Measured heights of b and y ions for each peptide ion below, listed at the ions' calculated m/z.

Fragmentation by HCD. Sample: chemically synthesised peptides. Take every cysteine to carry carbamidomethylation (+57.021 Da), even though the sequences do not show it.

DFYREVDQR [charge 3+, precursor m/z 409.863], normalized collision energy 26
175.119 4 y1
263.103 5 b2
303.178 72 y2
401.712 11 y6++
418.204 16 y3
483.244 100 y7++
517.273 3 y4
556.778 9 y8++
582.267 1 b4
646.315 4 y5
711.310 5 b5
810.378 4 b6

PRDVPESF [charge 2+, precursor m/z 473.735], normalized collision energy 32
166.086 93 y1
234.632 4 b4++
253.118 54 y2
254.161 8 b2
283.158 14 b5++
347.680 7 b6++
369.188 37 b3
391.196 6 b7++
468.257 80 b4
479.214 6 y4
565.309 5 b5
694.352 100 b6
781.384 30 b7

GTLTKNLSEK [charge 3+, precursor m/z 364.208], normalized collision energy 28
147.113 51 y1
159.076 41 b2
276.155 8 y2
359.708 32 y6++
363.187 61 y3
364.719 10 b7++
373.208 3 b4
410.232 100 y7++
466.774 64 y8++
472.756 4 b9++
476.271 31 y4
590.314 79 y5
615.346 7 b6
718.409 53 y6
819.457 44 y7

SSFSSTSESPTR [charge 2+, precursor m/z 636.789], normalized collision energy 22
175.071 18 b2
175.119 4 y1
322.140 26 b3
373.219 40 y3
409.172 40 b4
432.707 2 y8++
460.251 57 y4
476.223 4 y9++
496.204 9 b5
549.757 100 y10++
589.294 35 y5
593.273 7 y11++
597.251 10 b6
676.326 73 y6
684.284 4 b7
777.374 58 y7
813.326 8 b8
864.406 64 y8
900.358 7 b9
951.438 78 y9
1098.506 16 y10

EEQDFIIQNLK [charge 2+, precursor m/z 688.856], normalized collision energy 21
147.113 9 y1
259.092 11 b2
260.197 6 y2
374.240 23 y3
387.151 8 b3
502.178 7 b4
502.298 53 y4
559.814 33 y9++
615.382 100 y5
624.335 3 y10++
649.246 13 b5
728.466 59 y6
762.330 14 b6
875.535 19 y7
990.562 24 y8
1003.473 2 b8
1118.620 11 y9
1230.600 2 b10

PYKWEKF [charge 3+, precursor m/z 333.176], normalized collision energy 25
166.086 62 y1
195.113 4 b3++
261.123 9 b2
288.152 4 b4++
294.181 32 y2
352.674 3 b5++
369.203 23 y5++
389.218 5 b3
416.721 13 b6++
423.224 15 y3
450.734 100 y6++
609.303 55 y4
704.340 6 b5
737.398 17 y5

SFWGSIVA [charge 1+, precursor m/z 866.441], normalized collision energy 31
189.123 22 y2
235.108 35 b2
302.207 4 y3
421.187 49 b3
478.208 100 b4
565.241 55 b5
678.325 24 b6
777.393 16 b7

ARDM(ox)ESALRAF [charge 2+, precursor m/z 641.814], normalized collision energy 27
166.086 40 y1
228.146 22 b2
237.123 29 y2
343.172 47 b3
389.163 6 b7++
393.224 15 y3
445.705 6 b8++
490.208 4 b4
506.309 9 y4
523.756 100 b9++
528.245 4 y9++
559.275 40 b10++
577.346 14 y5
619.250 21 b5
664.378 53 y6
706.282 6 b6
777.320 17 b7
793.420 14 y7
890.404 15 b8
940.456 21 y8
1055.483 23 y9

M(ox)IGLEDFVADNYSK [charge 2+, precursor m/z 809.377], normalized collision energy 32
147.113 8 y1
234.145 26 y2
261.127 88 b2
318.148 89 b3
397.208 16 y3
431.232 15 b4
511.251 39 y4
560.275 7 b5
626.278 30 y5
675.302 5 b6
679.317 4 y12++
697.315 78 y6
796.384 39 y7
822.370 5 b7
943.452 43 y8
1058.479 59 y9
1187.521 63 y10
1300.606 24 y11
1357.627 100 y12
1470.711 7 y13

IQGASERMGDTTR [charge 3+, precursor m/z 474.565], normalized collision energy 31
175.119 4 y1
242.150 6 b2
377.214 11 y3
418.706 3 y7++
483.227 2 y8++
526.743 5 y9++
549.263 2 y5
562.262 4 y10++
590.772 100 y11++
654.802 44 y12++
680.303 2 y6

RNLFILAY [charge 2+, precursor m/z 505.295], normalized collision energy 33
182.081 75 y1
253.118 29 y2
266.156 4 b4++
322.698 2 b5++
366.202 1 y3
384.235 6 b3
531.304 29 b4
644.388 100 b5
757.472 76 b6
828.509 51 b7

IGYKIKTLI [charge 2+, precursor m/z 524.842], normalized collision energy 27
132.102 24 y1
171.113 27 b2
245.186 25 y2
334.176 7 b3
346.234 3 y3
352.229 2 b6++
358.257 4 y6++
402.753 8 b7++
439.789 30 y7++
459.295 67 b8++
462.271 15 b4
468.300 100 y8++
474.329 15 y4
575.355 19 b5
587.413 30 y5
703.450 21 b6
715.508 31 y6
804.498 77 b7
878.571 17 y7
917.582 28 b8
935.592 44 y8

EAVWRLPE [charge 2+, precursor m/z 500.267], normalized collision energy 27
201.087 26 b2
245.113 64 y2
300.155 4 b3
350.692 9 y5++
358.197 8 y3
400.227 21 y6++
426.740 2 b7++
514.298 40 y4
642.336 6 b5
700.378 100 y5
755.420 12 b6
799.446 38 y6
870.483 4 y7